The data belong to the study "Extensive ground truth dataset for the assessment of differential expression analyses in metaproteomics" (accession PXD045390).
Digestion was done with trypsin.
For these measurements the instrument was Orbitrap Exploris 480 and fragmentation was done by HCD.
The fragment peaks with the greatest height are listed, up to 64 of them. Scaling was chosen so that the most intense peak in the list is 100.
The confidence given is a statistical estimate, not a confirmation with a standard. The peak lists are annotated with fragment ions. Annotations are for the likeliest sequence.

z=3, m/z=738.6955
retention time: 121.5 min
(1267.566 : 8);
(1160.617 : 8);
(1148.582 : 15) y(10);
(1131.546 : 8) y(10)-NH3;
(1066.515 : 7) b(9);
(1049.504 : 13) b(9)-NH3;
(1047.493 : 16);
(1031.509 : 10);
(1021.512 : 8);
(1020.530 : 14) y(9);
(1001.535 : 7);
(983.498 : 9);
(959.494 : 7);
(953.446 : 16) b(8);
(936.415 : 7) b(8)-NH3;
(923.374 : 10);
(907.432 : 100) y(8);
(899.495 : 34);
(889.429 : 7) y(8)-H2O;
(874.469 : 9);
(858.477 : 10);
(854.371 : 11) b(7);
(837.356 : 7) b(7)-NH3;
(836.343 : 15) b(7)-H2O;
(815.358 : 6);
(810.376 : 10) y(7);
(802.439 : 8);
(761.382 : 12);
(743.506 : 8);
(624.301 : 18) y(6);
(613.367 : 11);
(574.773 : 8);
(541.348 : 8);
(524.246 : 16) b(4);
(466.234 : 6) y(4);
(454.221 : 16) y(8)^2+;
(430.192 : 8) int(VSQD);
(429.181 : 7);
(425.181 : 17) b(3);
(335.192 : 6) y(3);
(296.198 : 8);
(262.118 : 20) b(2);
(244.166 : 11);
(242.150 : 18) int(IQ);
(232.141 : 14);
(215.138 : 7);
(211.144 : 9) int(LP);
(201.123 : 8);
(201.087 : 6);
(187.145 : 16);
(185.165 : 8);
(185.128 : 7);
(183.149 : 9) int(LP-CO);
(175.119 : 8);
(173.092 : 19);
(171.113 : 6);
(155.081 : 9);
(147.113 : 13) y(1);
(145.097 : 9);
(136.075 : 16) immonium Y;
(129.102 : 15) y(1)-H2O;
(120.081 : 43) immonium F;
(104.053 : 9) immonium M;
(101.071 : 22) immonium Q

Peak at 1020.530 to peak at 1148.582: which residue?
Between the peaks lies a gap of 128.052, matching glutamine (Q), for which the residue mass is 128.059.

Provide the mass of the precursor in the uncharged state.
In daltons, 2213.065, from (m/z − 1.00728) × 3.

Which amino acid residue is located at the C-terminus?
Lysine, K.

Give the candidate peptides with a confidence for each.
FNYVSQDVIQLPWSAMTSK - fairly confident, 90%

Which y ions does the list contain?
y1, y3, y4, y6, y7, y8, y9 and y10.

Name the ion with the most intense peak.
The peak at m/z 907.432 belongs to y(8), i.e. the last 8 residues (PWSAMTSK), charge 1+.

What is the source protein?
HlyD family secretion protein (pRL120696, Q1M3C0, Rhizobium johnstonii), residues 274 to 292; number of other genes with the same peptide: 12.

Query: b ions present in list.
b2, b3, b4, b7, b8 and b9.